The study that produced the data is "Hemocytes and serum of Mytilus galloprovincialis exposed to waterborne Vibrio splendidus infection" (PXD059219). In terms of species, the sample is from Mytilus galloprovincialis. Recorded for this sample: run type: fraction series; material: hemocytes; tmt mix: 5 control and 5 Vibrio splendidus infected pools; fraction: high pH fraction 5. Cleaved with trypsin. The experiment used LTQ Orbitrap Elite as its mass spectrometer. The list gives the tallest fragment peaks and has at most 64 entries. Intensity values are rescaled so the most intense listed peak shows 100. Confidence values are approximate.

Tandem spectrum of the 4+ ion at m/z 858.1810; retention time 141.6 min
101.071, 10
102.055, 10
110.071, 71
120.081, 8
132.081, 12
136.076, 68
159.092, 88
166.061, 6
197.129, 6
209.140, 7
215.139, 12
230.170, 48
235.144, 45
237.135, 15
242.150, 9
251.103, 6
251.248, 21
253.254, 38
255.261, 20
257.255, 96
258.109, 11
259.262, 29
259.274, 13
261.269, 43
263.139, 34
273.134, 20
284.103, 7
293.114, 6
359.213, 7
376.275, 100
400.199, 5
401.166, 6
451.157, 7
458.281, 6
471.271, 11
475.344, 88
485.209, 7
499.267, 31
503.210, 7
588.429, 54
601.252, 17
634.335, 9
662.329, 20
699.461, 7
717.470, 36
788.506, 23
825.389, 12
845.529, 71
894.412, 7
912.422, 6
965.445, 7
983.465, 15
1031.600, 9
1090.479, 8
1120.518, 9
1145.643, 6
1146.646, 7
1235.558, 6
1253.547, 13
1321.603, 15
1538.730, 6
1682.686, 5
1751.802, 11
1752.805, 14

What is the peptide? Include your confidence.
YVVHYYSAHNSLTTDYELQNWGAELVK[TMT6plex]
Confidence: 0.99

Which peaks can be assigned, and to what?
376.275 is y(1), 475.344 is y(2), 588.429 is y(3), 717.470 is y(4), 788.506 is y(5), 845.529 is y(6), 1031.600 is y(7), 1145.643 is y(8), 263.139 is b(2), 499.267 is b(4), 662.329 is b(5), 825.389 is b(6), 912.422 is b(7), 983.465 is b(8), 1120.518 is b(9), 1321.603 is b(11), 1751.802 is b(15), 699.461 is y(4)-H2O, 894.412 is b(7)-H2O, 965.445 is b(8)-H2O, 235.144 is a(2), 471.271 is a(4), 634.335 is a(5), 197.129 is internal LT-H2O, 209.140 is internal VH-CO, 215.139 is internal LT, 237.135 is internal VH, 242.150 is internal LQ, 251.103 is internal YS, 258.109 is internal GAE, 293.114 is internal YE, 400.199 is internal VHY, 101.071 is immonium Q, 102.055 is immonium E, 110.071 is immonium H, 136.076 is immonium Y, 159.092 is immonium W, 230.170 is intact tag, 1146.646 is y(8) isotope, 1752.805 is b(15) isotope

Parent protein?
Arachidonate 5-lipoxygenase (MGAL_10B037563, A0A8B6EVT8), residues 474 to 500.

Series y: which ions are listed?
y1, y2, y3, y4, y5, y6, y7 and y8.